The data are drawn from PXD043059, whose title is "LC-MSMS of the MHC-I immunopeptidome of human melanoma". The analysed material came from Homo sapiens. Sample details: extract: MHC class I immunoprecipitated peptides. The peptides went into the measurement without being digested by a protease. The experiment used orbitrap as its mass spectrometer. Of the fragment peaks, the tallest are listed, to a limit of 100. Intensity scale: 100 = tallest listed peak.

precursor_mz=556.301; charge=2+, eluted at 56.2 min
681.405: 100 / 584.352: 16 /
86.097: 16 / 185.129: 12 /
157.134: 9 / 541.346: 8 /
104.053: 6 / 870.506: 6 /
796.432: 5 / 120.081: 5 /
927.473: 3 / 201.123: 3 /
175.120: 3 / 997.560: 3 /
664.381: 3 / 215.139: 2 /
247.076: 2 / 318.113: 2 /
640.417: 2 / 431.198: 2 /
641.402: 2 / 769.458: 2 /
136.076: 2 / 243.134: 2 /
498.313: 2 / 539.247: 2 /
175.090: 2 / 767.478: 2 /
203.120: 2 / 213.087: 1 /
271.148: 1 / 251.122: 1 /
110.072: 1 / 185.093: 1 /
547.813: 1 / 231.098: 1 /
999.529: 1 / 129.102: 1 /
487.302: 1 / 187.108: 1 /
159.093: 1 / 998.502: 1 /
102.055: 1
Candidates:
1) LAMDPPVVNR	99%
Modified residues: none; Molecular formula: C48H82N14O14S; Monoisotopic mass: 1110.5856 Da; Matched intensity: 76%; Bonds covered: 7 of 9; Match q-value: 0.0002; Protein's organism: Homo sapiens; Neutral mass: 1110.587 Da
Fragment assignments: y1 = 175.120; y4 = 487.302; y5 = 584.352; y6 = 681.405; y7 = 796.432; y8 = 927.473; y9 = 998.502; b2 = 185.129; b4 = 431.198; y6-NH3 = 664.381; a2 = 157.134; int. DP-CO = 185.093; int. DP = 213.087; int. MD = 247.076; int. AMD = 318.113; immonium L/I = 86.097; immonium M = 104.053